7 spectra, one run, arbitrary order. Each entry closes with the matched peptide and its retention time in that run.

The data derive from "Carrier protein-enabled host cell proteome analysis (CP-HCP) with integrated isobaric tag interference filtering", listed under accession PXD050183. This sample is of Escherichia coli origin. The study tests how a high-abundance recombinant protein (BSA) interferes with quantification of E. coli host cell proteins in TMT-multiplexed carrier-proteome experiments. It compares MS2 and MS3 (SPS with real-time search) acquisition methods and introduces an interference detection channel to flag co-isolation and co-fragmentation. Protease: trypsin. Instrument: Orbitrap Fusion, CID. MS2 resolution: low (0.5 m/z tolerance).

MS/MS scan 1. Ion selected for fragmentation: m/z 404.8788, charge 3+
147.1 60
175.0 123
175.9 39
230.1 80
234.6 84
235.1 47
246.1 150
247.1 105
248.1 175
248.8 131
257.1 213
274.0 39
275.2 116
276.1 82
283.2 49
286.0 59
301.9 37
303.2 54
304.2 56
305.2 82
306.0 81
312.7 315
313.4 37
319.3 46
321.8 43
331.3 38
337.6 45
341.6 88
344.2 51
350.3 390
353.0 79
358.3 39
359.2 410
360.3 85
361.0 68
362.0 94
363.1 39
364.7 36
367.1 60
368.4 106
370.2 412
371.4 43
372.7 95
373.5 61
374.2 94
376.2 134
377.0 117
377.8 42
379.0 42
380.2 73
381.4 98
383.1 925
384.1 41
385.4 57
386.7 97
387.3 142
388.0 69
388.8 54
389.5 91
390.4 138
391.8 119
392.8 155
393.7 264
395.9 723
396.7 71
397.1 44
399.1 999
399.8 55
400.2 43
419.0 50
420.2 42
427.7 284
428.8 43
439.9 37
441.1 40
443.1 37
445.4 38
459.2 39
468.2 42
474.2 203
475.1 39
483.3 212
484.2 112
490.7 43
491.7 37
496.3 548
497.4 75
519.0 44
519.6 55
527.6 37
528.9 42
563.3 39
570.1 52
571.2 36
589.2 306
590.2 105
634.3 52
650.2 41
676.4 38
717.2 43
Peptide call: [TMT6plex]-EHQDDLAR
How sure: confident
Annotated peaks: y1 175.0, y2 246.1, y4 474.2, y5 589.2, y6 717.2, b2 496.3, b2^2 248.8, b3^2 312.7, b4^2 370.2, a2 468.2, y3 or b1 359.2, b5^2 or y7^2 427.7, parent-H2O^3 399.1, y4 iso1 475.1, b2 iso1 497.4, y5 iso1 590.2
Retention time: 7.5 min

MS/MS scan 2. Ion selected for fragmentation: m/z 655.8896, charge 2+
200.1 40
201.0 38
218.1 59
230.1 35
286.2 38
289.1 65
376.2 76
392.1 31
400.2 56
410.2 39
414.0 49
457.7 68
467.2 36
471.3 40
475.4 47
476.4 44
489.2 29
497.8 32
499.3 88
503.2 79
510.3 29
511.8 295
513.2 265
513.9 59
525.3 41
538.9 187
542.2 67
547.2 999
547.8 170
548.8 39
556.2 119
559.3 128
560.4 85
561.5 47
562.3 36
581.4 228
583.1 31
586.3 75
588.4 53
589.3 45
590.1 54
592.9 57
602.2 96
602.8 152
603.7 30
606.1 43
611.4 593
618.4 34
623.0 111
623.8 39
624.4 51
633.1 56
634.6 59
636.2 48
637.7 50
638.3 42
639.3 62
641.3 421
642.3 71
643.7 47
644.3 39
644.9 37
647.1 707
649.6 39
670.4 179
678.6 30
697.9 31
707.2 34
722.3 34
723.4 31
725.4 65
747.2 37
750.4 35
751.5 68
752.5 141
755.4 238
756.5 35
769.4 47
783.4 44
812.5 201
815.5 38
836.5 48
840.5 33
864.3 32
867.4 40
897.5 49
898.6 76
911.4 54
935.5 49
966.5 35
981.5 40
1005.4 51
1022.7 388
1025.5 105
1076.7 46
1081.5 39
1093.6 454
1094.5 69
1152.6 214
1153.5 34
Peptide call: [TMT6plex]-AVAAVNGPIAQA
How sure: confident
Annotated peaks: y2 218.1, y3 289.1, y5 499.3, y6 556.2, y7 670.4, y8 769.4, y9 840.5, y10 911.4, b2 400.2, b3 471.3, b5 641.3, b6 755.4, b7 812.5, b9 1022.7, b10 1093.6, y2-H2O 200.1, y8-NH3 752.5, b10-NH3 1076.7, parent-H2O^2 647.1, b5 iso1 642.3, b6 iso1 756.5, b10 iso1 1094.5
Retention time: 23.3 min

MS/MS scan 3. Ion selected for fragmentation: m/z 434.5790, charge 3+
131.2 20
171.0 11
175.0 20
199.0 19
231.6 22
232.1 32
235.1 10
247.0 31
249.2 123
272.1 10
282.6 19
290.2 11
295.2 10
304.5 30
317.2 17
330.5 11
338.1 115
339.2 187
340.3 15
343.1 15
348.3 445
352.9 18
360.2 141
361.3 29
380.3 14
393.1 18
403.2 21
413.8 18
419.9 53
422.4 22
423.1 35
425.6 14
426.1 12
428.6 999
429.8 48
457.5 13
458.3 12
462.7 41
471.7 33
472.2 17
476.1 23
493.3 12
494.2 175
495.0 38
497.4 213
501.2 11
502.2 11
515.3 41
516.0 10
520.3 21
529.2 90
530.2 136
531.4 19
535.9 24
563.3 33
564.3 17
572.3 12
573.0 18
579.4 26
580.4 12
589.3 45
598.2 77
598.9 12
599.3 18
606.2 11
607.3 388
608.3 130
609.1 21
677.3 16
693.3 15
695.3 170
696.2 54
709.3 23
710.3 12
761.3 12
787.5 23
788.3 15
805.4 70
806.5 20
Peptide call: [TMT6plex]-YTIPTHQGR
How sure: confident
Annotated peaks: y2 232.1, y3 360.2, y4 497.4, y4^2 249.2, y5 598.2, y6 695.3, y6^2 348.3, b2 494.2, b3 607.3, b5 805.4, b5^2 403.2, b6^2 471.7, b7^2 535.9, y6-H2O^2 339.2, b3-H2O 589.3, b5-H2O 787.5, b6-H2O^2 462.7, a3 579.4, parent-H2O^3 428.6, y3 iso1 361.3, b3 iso1 608.3, y6 iso1 696.2, b5-H2O iso1 788.3, b5 iso1 806.5
Retention time: 12.1 min

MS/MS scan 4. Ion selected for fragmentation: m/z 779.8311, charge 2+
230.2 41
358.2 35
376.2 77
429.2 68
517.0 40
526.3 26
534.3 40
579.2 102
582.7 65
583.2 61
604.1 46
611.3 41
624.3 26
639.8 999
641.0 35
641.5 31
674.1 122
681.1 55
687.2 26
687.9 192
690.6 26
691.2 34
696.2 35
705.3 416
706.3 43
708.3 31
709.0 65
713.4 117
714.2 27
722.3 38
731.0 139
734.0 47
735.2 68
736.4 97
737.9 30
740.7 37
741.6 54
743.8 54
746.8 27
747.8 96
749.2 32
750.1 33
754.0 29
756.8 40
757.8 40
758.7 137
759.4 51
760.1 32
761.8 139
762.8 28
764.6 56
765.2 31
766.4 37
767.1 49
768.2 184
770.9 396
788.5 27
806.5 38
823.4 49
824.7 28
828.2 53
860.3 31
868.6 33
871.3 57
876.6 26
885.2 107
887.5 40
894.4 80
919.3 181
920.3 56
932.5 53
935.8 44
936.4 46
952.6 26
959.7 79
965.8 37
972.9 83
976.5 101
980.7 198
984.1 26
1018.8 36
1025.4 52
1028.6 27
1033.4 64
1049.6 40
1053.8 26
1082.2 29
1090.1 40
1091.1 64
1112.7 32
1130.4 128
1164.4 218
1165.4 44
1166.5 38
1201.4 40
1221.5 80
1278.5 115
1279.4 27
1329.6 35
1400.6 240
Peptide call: [TMT6plex]-GAAGGMGGMGGMGGMM
How sure: confident
Annotated peaks: y6 583.2, y7 639.8, y9 828.2, y10 885.2, y13 1130.4, y14 1201.4, b2 358.2, b3 429.2, b6 674.1, b7 731.0, b8 788.5, b9 919.3, b10 976.5, b11 1033.4, b12 1164.4, b13 1221.5, b14 1278.5, b7-H2O 713.4, parent-H2O^2 770.9, y7 iso1 641.0, b7-H2O iso1 714.2, b9 iso1 920.3, b12 iso1 1165.4, b14 iso1 1279.4
Retention time: 41.8 min

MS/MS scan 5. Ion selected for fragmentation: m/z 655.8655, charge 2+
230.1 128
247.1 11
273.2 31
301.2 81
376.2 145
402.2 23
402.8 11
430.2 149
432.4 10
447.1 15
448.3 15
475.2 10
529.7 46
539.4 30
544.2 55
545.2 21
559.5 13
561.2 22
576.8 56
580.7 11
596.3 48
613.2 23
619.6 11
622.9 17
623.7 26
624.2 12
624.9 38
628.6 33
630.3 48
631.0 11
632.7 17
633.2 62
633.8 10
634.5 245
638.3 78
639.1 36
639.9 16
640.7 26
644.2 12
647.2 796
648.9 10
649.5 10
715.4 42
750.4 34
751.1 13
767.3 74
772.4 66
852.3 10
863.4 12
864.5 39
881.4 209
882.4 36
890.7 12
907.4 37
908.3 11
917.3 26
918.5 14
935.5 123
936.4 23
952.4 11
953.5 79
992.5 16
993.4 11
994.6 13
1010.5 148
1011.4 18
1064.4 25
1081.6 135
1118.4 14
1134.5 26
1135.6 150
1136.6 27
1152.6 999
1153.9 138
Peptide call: [TMT6plex]-AENNGGYK[TMT6plex]
How sure: confident
Annotated peaks: y1 376.2, y2 539.4, y3 596.3, y5 767.3, y6 881.4, y7 1010.5, b1 301.2, b2 430.2, b3 544.2, b5 715.4, b6 772.4, b7 935.5, y5-NH3 750.4, b7-H2O 917.3, a1 273.2, a2 402.2, a4 630.3, a7 907.4, parent-H2O^2 647.2, b3 iso1 545.2, y6 iso1 882.4, b7-H2O iso1 918.5, b7 iso1 936.4, y7 iso1 1011.4
Retention time: 9.6 min

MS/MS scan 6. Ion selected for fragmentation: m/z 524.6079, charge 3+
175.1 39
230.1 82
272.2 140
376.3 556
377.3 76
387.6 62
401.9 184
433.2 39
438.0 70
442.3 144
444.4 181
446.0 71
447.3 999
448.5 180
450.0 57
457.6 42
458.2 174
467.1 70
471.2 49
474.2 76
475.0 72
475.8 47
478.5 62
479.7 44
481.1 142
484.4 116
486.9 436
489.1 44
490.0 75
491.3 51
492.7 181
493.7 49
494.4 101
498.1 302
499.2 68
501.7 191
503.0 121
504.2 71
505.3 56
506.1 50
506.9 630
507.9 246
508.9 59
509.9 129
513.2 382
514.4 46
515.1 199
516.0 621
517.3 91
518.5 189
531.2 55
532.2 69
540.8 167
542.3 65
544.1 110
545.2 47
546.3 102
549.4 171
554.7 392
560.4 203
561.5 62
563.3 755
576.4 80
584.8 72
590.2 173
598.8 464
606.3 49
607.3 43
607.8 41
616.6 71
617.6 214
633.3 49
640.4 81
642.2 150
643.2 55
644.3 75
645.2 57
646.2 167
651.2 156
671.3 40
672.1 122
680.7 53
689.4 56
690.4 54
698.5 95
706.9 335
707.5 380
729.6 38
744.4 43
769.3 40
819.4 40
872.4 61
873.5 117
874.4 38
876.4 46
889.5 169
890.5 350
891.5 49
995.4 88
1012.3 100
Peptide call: NPQEHYNELAK[TMT6plex]
How sure: confident
Annotated peaks: y1 376.3, y2 447.3, y3 560.4, y4 689.4, y10^2 729.6, y10^3 486.9, b5 606.3, b6 769.3, b7^2 442.3, b8 1012.3, b8^2 506.9, b9^2 563.3, b10^2 598.8, y1 iso1 377.3, y2 iso1 448.5, y3 iso1 561.5
Retention time: 11.8 min

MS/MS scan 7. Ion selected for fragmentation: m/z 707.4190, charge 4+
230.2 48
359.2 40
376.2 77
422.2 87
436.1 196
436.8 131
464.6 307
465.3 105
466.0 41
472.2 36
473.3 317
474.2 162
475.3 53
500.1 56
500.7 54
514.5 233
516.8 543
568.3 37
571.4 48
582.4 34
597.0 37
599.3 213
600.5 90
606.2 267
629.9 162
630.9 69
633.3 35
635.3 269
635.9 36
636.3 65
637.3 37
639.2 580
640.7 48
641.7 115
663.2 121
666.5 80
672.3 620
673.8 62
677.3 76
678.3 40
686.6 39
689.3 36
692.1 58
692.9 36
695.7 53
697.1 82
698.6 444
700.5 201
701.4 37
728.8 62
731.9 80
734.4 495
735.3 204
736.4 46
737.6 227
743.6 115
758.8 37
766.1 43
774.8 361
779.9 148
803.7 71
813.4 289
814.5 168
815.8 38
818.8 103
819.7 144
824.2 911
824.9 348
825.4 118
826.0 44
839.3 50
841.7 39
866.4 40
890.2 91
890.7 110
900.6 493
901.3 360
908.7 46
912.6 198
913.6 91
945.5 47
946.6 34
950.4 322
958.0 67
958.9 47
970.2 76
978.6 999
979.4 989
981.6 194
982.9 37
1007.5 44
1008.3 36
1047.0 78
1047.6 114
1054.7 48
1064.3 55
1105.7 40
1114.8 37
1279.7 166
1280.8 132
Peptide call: [TMT6plex]-SFGNVHGVYK[TMT6plex]PGNVVLTPTILR
How sure: confident
Annotated peaks: y5 599.3, y6 700.5, y7 813.4, y8 912.6, y12 1279.7, y14^2 900.6, y15^2 950.4, y16^2 978.6, y17^3 698.6, b4 635.3, b5 734.4, b7^2 464.6, b8^2 514.5, b10^2 774.8, b13^2 908.7, b13^3 606.2, b14^2 958.0, b14^3 639.2, b15^2 1007.5, b15^3 672.3, b16^2 1064.3, b17^2 1114.8, b17^3 743.6, b6^2 or a2 436.1, y5 iso1 600.5, y6 iso1 701.4, b5 iso1 735.3, y7 iso1 814.5, y8 iso1 913.6, y12 iso1 1280.8
Retention time: 84.5 min